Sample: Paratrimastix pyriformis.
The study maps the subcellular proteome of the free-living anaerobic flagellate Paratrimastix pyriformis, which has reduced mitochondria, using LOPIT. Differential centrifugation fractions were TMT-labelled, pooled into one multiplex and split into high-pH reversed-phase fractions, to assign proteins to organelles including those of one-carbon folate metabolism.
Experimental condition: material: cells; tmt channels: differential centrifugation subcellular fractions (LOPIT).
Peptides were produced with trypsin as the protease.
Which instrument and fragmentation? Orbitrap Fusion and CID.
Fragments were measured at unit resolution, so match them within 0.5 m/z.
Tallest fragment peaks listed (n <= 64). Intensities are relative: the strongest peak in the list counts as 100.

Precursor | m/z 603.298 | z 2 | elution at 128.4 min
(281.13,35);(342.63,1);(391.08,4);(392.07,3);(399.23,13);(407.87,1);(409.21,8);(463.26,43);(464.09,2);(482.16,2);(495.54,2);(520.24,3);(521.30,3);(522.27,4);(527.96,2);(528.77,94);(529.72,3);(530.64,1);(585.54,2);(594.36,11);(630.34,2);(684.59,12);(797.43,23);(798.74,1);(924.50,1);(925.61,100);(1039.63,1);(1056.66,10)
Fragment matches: y2 at 281.13, y3-H2O at 391.08, y3 at 409.21, b2 at 521.30, y4 at 522.27, p-H2O++ at 594.36, b3 at 684.59, b4 at 797.43, b5 at 925.61, b6 at 1056.66
Putative peptide: (tmt)-YQYLQMM, firm, 99%
Mods: a TMT 6/10/11-plex tag on the N-terminus
Chemical formula: C52[13C]4H85N10[15N]O14S2
Monoisotopic mass: 1204.5823 Da
Organism: Paratrimastix pyriformis
Observed mass: 1204.581 Da
Residues whose order the peaks leave open: Y1-Q2